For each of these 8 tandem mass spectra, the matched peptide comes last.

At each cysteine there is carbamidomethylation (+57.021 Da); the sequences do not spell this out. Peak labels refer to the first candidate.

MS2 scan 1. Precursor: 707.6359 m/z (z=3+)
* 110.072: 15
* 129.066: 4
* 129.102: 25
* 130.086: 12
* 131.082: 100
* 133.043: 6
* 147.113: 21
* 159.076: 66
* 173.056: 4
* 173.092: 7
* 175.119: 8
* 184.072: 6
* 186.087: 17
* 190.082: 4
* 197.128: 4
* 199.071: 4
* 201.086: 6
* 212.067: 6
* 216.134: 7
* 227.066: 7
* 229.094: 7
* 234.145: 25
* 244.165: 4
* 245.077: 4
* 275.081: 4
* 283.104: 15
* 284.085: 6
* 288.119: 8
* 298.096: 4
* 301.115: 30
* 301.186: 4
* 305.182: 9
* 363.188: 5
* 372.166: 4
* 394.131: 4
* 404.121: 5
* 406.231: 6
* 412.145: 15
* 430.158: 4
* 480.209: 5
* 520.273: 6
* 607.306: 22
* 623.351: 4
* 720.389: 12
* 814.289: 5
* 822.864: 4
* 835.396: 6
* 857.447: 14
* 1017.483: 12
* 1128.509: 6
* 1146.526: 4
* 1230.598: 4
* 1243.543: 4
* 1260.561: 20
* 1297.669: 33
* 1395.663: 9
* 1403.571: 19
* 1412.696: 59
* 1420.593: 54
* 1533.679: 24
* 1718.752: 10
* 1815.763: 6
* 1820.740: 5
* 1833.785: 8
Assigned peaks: a2 (131.082), b2 (159.076), y12 (1420.593), internal-N[+0.9840]GQ (301.115), y1-H2O (129.102), y2 (234.145), y13 (1533.679), y6 (607.306), y1 (147.113), y11 (1260.561), y12-NH3 (1403.571), internal-GQ (186.087), H immonium (110.072), y8 (857.447), y9 (1017.483), y1-NH3 (130.086), y7 (720.389), y15 (1718.752), y3 (305.182), y16 (1833.785), b3 (288.119), internal-TA (173.092), internal-EN[+0.9840]-H2O (227.066), y2-H2O (216.134), C(cam) immonium (133.043), y10-H2O (1128.509), y4 (406.231), internal-AE (201.086), y16-H2O (1815.763), y5 (520.273), internal-CNE (404.121), y11-NH3 (1243.543), internal-EN[+0.9840] (245.077), y14-NH3^2+ (822.864), y10 (1146.526), internal-CN (275.081), internal-CH (298.096), internal-EN[+0.9840]GQ (430.158), internal-N[+0.9840]G (173.056)
Possible identities:
1) SAEN[+0.9840]GQICNECHLSNTASK (high, 98%)
Mods: deamidation on N4
Elemental formula: C82H133N27O35S2
Share of listed intensity explained: 73%
Species: Spodoptera frugiperda

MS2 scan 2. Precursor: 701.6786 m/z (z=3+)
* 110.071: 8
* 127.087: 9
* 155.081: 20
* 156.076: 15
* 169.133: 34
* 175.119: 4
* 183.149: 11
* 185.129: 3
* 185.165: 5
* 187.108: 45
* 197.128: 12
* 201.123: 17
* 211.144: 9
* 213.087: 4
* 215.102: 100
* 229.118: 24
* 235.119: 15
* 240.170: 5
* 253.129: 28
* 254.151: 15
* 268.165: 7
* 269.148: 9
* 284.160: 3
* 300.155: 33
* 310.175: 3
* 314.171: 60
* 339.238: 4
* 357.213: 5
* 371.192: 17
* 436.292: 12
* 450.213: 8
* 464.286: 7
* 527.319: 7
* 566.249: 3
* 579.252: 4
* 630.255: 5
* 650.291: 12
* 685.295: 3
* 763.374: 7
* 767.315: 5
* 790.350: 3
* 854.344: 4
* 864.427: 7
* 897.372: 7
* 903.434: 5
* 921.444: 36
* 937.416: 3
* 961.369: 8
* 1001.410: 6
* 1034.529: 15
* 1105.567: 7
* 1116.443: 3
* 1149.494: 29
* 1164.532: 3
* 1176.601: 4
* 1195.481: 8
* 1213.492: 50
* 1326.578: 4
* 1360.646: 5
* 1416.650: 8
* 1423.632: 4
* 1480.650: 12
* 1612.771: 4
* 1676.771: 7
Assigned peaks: b2 (215.102), b3 (314.171), y10 (1213.492), a2 (187.108), internal-PV-CO (169.133), y10-CH4SO (1149.494), y2 (253.129), internal-GP (155.081), y1 (156.076), y2-H2O (235.119), internal-PVG (254.151), y13 (1480.650), internal-PV (197.128), internal-LP-CO (183.149), internal-GP-CO (127.087), internal-LP (211.144), y13-CH4SO (1416.650), y10-H2O (1195.481), H immonium (110.071), internal-PVGPL (464.286), y15 (1676.771), internal-GPL (268.165), y8 (1001.410), y6 (767.315), y5 (630.255), y12 (1423.632), y15-CH4SO (1612.771), internal-PD (213.087), y11 (1326.578), y7 (854.344), y8-CH4SO (937.416), y5-CH4SO (566.249), y7-CH4SO (790.350), internal-PDFSHT (685.295), y9 (1116.443)
Possible identities:
1) DVVLPVGPLPDFSHTM[+15.9949]EPH (high, 99%)
Mods: oxidation on M16
Elemental formula: C95H143N23O29S
Share of listed intensity explained: 67%
Species: Spodoptera frugiperda

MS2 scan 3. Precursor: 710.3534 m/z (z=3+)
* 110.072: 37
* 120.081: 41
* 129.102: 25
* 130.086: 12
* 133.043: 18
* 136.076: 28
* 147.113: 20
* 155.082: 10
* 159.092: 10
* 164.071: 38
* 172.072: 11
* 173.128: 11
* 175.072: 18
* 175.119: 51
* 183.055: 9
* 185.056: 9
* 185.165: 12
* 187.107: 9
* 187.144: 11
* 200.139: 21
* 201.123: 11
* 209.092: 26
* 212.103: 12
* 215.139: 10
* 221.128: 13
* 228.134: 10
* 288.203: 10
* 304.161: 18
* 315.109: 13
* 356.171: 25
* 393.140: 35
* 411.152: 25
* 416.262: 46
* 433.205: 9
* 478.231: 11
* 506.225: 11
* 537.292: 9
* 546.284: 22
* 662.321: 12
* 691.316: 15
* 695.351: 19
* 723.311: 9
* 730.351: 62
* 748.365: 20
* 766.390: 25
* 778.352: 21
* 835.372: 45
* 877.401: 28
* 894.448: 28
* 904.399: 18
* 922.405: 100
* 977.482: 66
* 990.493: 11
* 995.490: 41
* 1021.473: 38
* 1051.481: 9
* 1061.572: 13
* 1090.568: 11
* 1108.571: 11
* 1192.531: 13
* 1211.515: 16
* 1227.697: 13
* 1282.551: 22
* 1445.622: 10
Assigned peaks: y9 (922.405), b9-H2O (977.482), y1 (175.119), y4 (416.262), y8 (835.372), b9 (995.490), F immonium (120.081), y10 (1021.473), H immonium (110.072), b8 (894.448), b7 (766.390), b3 (356.171), b10-NH3^2+ (546.284), y7 (778.352), b6 (695.351), y9-H2O (904.399), C(cam) immonium (133.043), y6 (691.316), b10-H2O (1090.568), b10 (1108.571), internal-TL-CO (187.144), internal-TL (215.139), internal-VS (187.107)
Possible identities:
1) AFHPLEAQTLVSGSCDGLAR (high, 99%)
Mods: only the fixed ones
Elemental formula: C91H145N27O30S
Share of listed intensity explained: 51%
Species: Spodoptera frugiperda

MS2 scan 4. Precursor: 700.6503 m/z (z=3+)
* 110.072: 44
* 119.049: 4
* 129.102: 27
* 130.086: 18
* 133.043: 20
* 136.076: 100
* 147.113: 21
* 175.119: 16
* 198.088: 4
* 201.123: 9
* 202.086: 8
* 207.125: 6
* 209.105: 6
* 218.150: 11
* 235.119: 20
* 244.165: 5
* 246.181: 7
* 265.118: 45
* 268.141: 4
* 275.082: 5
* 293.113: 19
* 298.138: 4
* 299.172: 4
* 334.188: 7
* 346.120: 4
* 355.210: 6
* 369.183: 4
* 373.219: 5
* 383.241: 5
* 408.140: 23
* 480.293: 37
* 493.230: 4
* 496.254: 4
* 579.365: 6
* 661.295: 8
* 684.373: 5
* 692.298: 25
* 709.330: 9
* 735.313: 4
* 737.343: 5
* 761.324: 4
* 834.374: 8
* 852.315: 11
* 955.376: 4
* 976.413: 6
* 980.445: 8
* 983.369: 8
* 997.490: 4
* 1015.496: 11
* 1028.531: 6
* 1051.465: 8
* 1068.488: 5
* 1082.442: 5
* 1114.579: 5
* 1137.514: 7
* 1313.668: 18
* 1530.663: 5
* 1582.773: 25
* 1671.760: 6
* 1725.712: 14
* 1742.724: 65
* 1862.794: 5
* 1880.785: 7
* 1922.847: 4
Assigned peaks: Y immonium (136.076), b13 (1742.724), internal-YE-CO (265.118), H immonium (110.072), y1-H2O (129.102), b5 (692.298), internal-YED (408.140), y1 (147.113), C(cam) immonium (133.043), internal-YE (293.113), y1-NH3 (130.086), b13-NH3 (1725.712), y2 (218.150), y8 (1015.496), y2-NH3 (201.123), b7 (983.369), y3 (355.210), y15-NH3^2+ (976.413), internal-HA (209.105), b8 (1082.442), b11 (1530.663), y9 (1114.579), internal-RPD (369.183), b2-NH3 (268.141), y8-H2O (997.490), a7 (955.376)
Possible identities:
1) QRYEDCMVYERPDHAK via the M+3 peak (high, 99%)
Mods: only the fixed ones
Elemental formula: C88H133N27O29S2
Share of listed intensity explained: 62%
Species: Spodoptera frugiperda

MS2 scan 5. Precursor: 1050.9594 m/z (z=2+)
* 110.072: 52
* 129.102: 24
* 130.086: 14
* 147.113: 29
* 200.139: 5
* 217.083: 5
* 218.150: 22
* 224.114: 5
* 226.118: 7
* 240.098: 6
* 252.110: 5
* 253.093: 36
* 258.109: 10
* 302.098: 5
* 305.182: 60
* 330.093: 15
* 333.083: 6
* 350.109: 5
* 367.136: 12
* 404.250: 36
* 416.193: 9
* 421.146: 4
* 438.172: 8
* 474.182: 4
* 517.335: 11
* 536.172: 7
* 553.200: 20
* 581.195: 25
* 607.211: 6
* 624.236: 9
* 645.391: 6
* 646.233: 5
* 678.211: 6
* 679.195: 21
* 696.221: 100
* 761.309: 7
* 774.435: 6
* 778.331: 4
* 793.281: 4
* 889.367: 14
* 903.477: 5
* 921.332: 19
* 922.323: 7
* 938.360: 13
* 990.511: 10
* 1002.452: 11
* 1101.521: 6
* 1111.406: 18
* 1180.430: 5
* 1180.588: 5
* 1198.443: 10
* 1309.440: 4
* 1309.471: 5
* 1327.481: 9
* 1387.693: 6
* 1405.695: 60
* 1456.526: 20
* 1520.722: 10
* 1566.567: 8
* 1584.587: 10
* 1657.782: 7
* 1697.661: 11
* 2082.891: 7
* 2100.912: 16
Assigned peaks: y3 (305.182), H immonium (110.072), y4 (404.250), internal-HD (253.093), y1 (147.113), y1-H2O (129.102), y2 (218.150), b12 (1456.526), b5 (553.200), b9 (1111.406), precursor (2100.912), y1-NH3 (130.086), internal-NHD (367.136), y5 (517.335), b14 (1697.661), y9 (990.511), b13 (1584.587), internal-EQ (258.109), b10 (1198.443), b11 (1327.481), internal-DANH (438.172), b13-H2O (1566.567), internal-PQ (226.118), b5-NH3 (536.172), y6 (645.391), internal-EQ-H2O (240.098), y7 (774.435), b10-H2O (1180.430), internal-NH (252.110), y2-H2O (200.139), internal-SE (217.083), y8 (903.477), b3 (302.098), b11-H2O (1309.471), internal-NH-CO (224.114), internal-SEEQ (474.182)
Possible identities:
1) DDANHDPQW[+31.9898]SEEQIVSAK (fairly high, 85%)
2) none of these (very low, 15%)
Mods: dioxidation on W9
Elemental formula: C87H129N25O36
Share of listed intensity explained: 57%

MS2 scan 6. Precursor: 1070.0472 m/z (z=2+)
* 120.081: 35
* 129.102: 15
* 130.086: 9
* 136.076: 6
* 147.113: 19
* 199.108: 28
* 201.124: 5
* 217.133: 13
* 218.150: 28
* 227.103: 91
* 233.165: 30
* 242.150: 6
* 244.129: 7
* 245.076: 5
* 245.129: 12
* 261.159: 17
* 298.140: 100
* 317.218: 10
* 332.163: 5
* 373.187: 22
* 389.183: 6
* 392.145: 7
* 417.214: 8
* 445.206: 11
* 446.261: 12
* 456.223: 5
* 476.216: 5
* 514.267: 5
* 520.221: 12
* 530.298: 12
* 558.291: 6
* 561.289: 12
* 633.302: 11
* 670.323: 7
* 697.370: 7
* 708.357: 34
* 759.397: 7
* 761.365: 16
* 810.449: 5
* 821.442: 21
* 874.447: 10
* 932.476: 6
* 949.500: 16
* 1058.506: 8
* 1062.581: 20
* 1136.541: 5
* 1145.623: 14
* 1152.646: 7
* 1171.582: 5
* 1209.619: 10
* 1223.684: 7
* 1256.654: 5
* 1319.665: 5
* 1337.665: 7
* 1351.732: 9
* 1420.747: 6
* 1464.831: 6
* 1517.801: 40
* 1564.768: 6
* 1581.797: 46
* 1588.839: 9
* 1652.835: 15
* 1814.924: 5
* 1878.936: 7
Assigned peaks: internal-PEA (298.140), y13 (1581.797), y13-CH4SO (1517.801), F immonium (120.081), y6 (708.357), a2 (233.165), y2 (218.150), internal-PFQ (373.187), y7 (821.442), y9 (1062.581), y1 (147.113), b2 (261.159), internal-PFQM[+15.9949]LQ (761.365), y8 (949.500), y1-H2O (129.102), y14 (1652.835), y10-CH4SO (1145.623), y5 (561.289), a5 (530.298), internal-PFQM[+15.9949] (520.221), y4 (446.261), internal-EAPF (445.206), internal-PFQM[+15.9949]L (633.302), y3 (317.218), y10 (1209.619), y14-CH4SO (1588.839), y1-NH3 (130.086), internal-FDE (392.145), y11 (1337.665), internal-PEAPFQ (670.323), y16 (1878.936), y13-NH3 (1564.768), b5 (558.291), y12-CH4SO (1420.747), y8-NH3 (932.476), internal-QM[+15.9949]L (389.183), y11-H2O (1319.665), y2-NH3 (201.124), y16-CH4SO (1814.924)
Possible identities:
1) FLPEAPFQM[+15.9949]LQIFDEVAK (high, 99%)
Mods: oxidation on M9
Elemental formula: C101H151N21O28S
Share of listed intensity explained: 71%

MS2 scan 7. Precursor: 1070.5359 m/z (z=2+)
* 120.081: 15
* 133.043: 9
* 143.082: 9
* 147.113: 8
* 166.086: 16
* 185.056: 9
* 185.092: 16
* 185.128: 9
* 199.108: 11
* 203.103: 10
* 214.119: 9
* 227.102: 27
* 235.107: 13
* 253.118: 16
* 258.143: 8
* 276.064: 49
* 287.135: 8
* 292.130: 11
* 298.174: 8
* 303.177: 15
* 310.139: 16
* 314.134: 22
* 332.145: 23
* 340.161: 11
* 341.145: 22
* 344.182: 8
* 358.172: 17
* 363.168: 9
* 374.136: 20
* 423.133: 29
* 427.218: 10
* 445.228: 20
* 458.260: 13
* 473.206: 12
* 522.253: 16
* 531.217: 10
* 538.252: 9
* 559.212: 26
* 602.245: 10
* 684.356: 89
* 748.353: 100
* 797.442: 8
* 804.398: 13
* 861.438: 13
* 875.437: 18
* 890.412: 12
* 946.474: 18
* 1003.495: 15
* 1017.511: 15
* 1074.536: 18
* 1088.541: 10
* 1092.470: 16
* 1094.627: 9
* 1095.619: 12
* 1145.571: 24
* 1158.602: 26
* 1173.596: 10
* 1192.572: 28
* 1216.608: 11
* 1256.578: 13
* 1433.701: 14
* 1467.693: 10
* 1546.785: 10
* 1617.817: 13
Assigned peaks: b3 (332.145), b3-H2O (314.134), b4 (445.228), y1 (166.086), y2 (253.118), y3 (310.139), b2-H2O (185.092), F immonium (120.081), b16 (1433.701), b18 (1617.817), y2-H2O (235.107), y3-H2O (292.130), b2 (203.103), b4-H2O (427.218), b17 (1546.785), internal-AAA (214.119), y4-H2O (363.168), internal-AAGS (287.135), internal-TEL (344.182)
Possible identities:
1) TTELVGAAAGPHGAEALAAAAGSF (fairly high, 90%)
Mods: none
Elemental formula: C93H146N26O32
Share of listed intensity explained: 23%

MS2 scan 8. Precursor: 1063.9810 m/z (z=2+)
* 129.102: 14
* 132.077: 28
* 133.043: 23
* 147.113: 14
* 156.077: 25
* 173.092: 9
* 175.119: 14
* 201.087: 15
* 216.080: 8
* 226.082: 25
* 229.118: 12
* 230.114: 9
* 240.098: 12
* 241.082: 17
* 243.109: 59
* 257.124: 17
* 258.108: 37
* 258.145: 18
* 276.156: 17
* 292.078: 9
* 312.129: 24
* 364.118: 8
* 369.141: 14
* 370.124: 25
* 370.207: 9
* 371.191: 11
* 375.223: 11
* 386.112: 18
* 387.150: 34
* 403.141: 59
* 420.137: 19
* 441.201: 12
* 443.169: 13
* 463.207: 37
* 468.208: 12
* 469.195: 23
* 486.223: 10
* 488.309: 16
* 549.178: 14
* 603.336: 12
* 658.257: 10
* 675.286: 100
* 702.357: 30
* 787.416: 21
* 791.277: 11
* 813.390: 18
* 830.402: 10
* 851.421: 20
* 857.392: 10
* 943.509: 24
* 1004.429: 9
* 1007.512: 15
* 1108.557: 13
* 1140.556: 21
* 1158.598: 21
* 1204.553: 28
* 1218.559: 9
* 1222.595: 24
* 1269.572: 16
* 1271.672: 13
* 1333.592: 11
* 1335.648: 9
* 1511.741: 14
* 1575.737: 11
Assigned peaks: b2 (243.109), b3 (403.141), b2-NH3 (226.082), y9-CH4SO (943.509), y11 (1222.595), C(cam) immonium (133.043), y11-CH4SO (1158.598), y7-CH4SO (787.416), y7 (851.421), internal-QCM (420.137), b3-NH3 (386.112), y2-H2O (258.145), y2 (276.156), y4 (488.309), y9 (1007.512), y1 (147.113), internal-CMQE (549.178), y1-H2O (129.102), y12-CH4SO (1271.672), y10 (1108.557), y5 (603.336), y3 (375.223), internal-QEI (371.191), b6 (791.277), internal-TM[+15.9949]D (364.118)
Possible identities:
1) NQCMQEINTGVTM[+15.9949]DLVEK via the M+1 peak (high, 99%)
Mods: oxidation on M13
Elemental formula: C85H144N24O33S3
Share of listed intensity explained: 41%

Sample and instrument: The study covers Spodoptera frugiperda and Trichoplusia ni. The digesting enzyme was trypsin. Fragments with a clear isotope pattern were recalculated as singly charged ions.